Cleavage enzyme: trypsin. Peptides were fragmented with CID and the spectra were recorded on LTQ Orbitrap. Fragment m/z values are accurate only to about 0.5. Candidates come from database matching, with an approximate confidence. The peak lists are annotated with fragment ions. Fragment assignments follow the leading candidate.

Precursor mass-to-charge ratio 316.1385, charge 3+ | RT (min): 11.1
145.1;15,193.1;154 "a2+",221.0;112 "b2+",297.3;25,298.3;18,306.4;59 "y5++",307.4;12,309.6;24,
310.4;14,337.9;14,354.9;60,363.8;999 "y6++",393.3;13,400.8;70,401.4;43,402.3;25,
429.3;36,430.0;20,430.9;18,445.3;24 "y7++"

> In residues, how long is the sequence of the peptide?
The peptide is 8 residues long.

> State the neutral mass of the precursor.
945.394 Da; that is (m/z − 1.00728) times 3.

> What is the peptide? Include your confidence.
GYDSDHPR (confidence 0.95)

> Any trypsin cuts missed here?
It has none.

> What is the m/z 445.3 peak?
The ion at m/z 445.3 is y7++, corresponding to the last 7 residues (YDSDHPR), charge 2+.

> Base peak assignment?
Ion: y6++. m/z: 363.8. Corresponds to the last 6 residues (DSDHPR), charge 2+.